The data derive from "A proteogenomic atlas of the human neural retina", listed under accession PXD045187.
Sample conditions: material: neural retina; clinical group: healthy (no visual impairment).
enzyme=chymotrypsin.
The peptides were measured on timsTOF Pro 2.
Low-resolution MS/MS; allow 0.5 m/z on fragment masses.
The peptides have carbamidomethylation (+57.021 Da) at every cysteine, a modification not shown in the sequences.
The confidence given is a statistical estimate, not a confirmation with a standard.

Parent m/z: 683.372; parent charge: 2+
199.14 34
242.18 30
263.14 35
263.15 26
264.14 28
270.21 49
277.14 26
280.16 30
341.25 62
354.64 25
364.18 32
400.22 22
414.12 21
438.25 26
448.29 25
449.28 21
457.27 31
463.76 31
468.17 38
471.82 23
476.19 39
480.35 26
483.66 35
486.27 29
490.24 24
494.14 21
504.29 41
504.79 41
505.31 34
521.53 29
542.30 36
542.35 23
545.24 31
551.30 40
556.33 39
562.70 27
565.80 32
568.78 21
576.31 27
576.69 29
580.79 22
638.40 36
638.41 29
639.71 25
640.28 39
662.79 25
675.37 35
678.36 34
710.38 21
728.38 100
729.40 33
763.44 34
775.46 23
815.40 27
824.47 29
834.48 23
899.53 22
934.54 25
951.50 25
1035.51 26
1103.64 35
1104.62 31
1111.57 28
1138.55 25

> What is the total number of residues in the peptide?
It contains 14 residues.

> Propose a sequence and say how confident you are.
{"GLVAPISPGPLTPM[Oxidation]": "confident"}

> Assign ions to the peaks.
a3 242.18
y2 263.14
b3 270.21
b4 341.25
y3 364.18
b5 438.25
b6 551.30
b7 638.40
y7-H2O 710.38
y7 728.38
y7 isotope 729.40
y8 815.40
b12 1103.64
b12 isotope 1104.62